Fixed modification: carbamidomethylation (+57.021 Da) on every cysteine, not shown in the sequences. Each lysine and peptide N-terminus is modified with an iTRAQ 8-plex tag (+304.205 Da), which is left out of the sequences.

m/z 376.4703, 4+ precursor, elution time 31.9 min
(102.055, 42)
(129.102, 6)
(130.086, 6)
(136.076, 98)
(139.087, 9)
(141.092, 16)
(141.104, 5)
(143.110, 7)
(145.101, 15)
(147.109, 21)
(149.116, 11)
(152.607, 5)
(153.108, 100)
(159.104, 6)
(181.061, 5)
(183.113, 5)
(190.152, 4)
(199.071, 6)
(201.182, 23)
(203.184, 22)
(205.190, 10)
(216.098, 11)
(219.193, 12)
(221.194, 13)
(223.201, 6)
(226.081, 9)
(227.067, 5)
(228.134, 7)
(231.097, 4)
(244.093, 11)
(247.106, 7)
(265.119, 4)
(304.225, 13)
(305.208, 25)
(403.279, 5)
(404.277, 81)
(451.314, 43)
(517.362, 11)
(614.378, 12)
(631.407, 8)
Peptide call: VINEEYK [0.98]
Explained intensity: 45%
Backbone bonds with an ion: 5 of 6
Measured neutral mass: 1501.852 Da
Residues the ladder does not order: none
Matched peaks: 451.314 (y1), 614.378 (y2), 404.277 (b1), 517.362 (b2), 631.407 (b3), 102.055 (Imm-E), 136.076 (Imm-Y), 305.208 (tag ion)

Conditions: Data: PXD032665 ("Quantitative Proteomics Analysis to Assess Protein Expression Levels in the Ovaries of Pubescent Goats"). Species of origin: Capra hircus. Recorded for this sample: strain: Anhui white goat; material: ovary; itraq mix: prepubertal and pubertal ovaries. Protease for the digest: trypsin. The instrument used was Q Exactive HF.